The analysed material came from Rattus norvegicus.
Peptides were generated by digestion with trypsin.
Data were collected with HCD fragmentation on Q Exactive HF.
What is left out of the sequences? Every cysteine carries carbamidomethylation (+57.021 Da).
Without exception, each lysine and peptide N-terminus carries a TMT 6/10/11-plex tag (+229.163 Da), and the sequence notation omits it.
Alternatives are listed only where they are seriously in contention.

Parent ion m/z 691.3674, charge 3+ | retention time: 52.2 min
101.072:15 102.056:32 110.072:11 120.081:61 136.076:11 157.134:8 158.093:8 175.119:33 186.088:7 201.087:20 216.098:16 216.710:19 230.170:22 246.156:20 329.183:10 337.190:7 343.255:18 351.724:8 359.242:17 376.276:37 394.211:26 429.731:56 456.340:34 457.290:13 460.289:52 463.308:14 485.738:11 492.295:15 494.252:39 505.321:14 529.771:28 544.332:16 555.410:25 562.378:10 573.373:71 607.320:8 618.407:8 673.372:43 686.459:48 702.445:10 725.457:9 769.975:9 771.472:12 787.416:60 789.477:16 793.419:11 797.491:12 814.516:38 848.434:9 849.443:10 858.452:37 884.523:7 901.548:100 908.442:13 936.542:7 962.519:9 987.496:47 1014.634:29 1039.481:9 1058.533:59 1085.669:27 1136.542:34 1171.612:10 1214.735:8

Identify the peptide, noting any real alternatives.
IIVM[+15.9949]SFPMDSVDIGFR - very strong

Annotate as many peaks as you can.
175.119 y1; 492.295 y4; 607.320 y5; 793.419 y7; 908.442 y8; 1039.481 y9; 1136.542 y10; 343.255 b1; 456.340 b2; 555.410 b3; 702.445 b4; 789.477 b5; 936.542 b6; 158.093 y1-NH3; 771.472 b5-H2O; 120.081 Imm-F; 230.170 tag ion